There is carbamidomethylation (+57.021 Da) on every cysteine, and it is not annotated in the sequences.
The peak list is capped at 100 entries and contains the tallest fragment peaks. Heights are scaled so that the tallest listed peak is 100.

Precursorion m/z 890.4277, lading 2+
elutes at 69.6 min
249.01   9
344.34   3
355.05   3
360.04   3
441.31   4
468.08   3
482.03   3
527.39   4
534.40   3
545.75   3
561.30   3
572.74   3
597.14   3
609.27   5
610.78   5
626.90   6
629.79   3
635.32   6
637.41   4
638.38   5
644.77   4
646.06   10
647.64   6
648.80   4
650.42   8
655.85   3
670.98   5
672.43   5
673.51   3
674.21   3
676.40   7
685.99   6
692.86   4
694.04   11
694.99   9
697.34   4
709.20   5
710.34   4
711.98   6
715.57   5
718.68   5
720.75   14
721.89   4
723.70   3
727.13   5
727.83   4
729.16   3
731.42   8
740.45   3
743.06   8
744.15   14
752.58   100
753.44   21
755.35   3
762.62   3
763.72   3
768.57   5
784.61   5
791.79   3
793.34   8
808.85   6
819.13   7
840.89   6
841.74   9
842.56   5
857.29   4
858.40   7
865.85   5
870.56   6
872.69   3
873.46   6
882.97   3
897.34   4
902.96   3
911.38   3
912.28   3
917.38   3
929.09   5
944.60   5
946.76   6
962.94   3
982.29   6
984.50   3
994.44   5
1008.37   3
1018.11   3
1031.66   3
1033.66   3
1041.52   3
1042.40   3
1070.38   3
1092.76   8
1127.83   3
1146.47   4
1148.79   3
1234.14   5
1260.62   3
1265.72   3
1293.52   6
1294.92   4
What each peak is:
249.01  a(2)
731.42  y(7)
752.58  y(14)(2+)
1146.47  y(11)
1293.52  y(12)
Peptide matches:
1. YIPLM(ox)DNADSSPVVDK (confidence 98%)
Theoretical neutral mass: 1778.8397 Da | Precursor mass error: +0.7 ppm | Explained intensity: 22% | Cleavages seen: 4 of 15 | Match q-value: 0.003 | Protein: Kinectin (KTN1, Q86UP2) | Position in protein: 233-248 | Species: Homo sapiens | Neutral mass: 1778.841 Da

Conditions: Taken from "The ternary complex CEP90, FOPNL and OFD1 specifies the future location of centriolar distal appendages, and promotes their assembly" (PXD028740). Organism of origin: Homo sapiens. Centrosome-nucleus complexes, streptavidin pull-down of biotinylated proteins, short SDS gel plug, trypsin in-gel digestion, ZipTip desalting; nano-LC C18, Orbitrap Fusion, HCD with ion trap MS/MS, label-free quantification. Protease used: trypsin. Mass spectrometer: Orbitrap Fusion. Fragmentation method: CID. Expect fragment mass errors of up to 0.5 m/z.